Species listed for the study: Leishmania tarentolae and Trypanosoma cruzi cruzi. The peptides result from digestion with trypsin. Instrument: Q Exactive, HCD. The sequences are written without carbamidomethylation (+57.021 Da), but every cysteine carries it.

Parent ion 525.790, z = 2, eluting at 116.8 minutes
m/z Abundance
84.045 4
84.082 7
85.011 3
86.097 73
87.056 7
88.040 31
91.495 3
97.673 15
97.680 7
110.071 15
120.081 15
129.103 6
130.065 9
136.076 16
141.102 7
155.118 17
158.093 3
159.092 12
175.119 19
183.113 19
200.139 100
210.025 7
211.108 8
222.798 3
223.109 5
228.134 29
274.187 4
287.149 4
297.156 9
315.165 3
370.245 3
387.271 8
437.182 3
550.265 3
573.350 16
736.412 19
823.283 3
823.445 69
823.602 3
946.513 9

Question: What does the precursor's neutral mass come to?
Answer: (m/z − 1.00728) × 2 = 1049.565 Da.

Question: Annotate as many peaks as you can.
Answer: 175.12 is y1 +R | 274.19 is y2 +V | 387.27 is y3 +L | 573.35 is y4 +W | 736.41 is y5 +Y | 823.45 is y6 +S | 228.13 is b2 +NL | 315.17 is b3 +S | 158.09 is y1-17 | 370.25 is y3-17 | 211.11 is b2-17 | 297.16 is b3-18 | 87.06 is a1 | 200.14 is a2 | 437.18 is SYW internal | 550.27 is LSYW internal | 86.10 is immonium L/I | 136.08 is immonium Y | 159.09 is immonium W

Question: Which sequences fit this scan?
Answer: NLSYWLVR
Reliability: 99%

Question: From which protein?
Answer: Large ribosomal subunit protein uL4m (LtaPh_1112600, A0A640KBE3, Leishmania tarentolae), residues 146 to 153.